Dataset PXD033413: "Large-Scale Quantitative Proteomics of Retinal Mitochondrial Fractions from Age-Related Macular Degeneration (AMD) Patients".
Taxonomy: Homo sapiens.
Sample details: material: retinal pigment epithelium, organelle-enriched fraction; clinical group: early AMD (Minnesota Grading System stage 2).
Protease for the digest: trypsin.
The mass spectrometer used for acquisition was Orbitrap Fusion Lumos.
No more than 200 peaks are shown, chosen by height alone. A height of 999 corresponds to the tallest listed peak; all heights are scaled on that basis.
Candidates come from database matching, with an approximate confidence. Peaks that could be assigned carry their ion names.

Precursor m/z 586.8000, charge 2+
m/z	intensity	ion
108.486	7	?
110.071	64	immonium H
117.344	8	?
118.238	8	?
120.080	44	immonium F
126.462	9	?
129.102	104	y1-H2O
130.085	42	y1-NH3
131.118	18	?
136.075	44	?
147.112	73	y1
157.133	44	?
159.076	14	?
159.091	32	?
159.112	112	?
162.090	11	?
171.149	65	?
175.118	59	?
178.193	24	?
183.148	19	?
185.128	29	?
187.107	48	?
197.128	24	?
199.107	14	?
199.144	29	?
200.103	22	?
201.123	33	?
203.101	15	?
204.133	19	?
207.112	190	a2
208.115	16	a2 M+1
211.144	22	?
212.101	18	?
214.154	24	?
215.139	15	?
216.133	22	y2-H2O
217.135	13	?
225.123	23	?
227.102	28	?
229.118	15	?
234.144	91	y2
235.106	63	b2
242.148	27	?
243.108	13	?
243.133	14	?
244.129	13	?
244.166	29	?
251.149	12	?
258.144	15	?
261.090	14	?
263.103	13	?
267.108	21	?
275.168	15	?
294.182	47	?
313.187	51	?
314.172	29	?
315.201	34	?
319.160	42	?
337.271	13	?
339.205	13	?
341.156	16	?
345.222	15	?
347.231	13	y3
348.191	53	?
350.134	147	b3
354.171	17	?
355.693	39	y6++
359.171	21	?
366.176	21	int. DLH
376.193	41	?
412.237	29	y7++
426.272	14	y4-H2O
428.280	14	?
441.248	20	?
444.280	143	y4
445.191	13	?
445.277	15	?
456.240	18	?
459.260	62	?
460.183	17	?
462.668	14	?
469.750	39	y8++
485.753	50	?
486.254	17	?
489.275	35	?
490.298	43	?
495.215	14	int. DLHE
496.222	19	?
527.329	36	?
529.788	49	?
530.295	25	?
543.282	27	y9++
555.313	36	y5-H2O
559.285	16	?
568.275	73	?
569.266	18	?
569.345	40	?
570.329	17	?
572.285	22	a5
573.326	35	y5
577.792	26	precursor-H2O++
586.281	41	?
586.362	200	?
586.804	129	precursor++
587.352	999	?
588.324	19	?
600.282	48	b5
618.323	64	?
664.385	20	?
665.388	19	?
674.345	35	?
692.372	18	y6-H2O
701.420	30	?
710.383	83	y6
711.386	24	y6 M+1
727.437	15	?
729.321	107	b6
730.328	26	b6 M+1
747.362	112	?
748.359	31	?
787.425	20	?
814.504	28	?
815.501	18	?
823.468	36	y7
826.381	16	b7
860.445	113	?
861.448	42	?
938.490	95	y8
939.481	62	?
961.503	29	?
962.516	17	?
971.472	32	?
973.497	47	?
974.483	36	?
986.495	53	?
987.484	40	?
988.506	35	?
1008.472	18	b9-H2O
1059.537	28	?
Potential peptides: {"SFDLHEPLSK": "99%"}
PTMs: none; Matched intensity: 31%; Bond coverage: 9 of 9; Species: Homo sapiens; Observed mass: 1171.585 Da; Peptide ends: one end was not made by the enzyme